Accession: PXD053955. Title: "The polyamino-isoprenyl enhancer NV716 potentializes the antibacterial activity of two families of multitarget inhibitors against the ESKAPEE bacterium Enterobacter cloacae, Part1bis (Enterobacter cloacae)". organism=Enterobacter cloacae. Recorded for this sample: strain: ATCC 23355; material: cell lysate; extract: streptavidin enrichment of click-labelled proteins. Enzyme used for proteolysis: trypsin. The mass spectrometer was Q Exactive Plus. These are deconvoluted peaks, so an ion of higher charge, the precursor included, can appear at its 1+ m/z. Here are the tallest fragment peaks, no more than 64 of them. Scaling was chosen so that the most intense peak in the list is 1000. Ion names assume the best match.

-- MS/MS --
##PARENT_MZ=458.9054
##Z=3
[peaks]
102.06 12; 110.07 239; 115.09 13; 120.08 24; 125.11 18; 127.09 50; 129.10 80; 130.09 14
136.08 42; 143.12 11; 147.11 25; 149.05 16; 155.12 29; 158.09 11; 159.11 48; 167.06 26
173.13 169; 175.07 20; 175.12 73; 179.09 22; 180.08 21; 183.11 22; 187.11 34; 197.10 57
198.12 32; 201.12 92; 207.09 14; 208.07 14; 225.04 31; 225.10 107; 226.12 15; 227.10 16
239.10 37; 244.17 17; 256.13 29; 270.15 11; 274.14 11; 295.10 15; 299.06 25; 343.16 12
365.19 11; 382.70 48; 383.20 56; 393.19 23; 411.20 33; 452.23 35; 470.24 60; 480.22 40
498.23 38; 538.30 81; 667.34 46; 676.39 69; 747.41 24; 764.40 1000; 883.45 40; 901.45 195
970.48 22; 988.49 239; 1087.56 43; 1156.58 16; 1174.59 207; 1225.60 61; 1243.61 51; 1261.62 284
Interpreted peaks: y1 at 175.12, y4 at 538.30, y5 at 667.34, y6 at 764.40, y6^2 at 382.70, y7 at 901.45, y8 at 988.49, y9 at 1087.56, y10 at 1174.59, y11 at 1261.62, b2 at 201.12, y1-17 at 158.09, y7-18 at 883.45, y8-18 at 970.48, y10-18 at 1156.58, y11-18 at 1243.61, b2-18 at 183.11, b3-18 at 270.15, a2 at 173.13, internal-SV-28 at 159.11, internal-SS at 175.07, internal-SV at 187.11, internal-SH-28 at 197.10, internal-SH-18 at 207.09, internal-SH at 225.10, internal-PE at 227.10, internal-SSV-18 at 256.13, internal-SSV at 274.14, internal-SVSH at 411.20, imm(E) at 102.06, imm(H) at 110.07, imm(Y) at 136.08
Ranking:
#1 LSSVSHPEYVTR - 99%
PTMs: none
Chemical formula: C60H95N17O20
Monoisotopic mass: 1373.6939 Da
Precursor error: +0.3 ppm
Share of listed intensity explained: 77%
Bond coverage: 9 of 11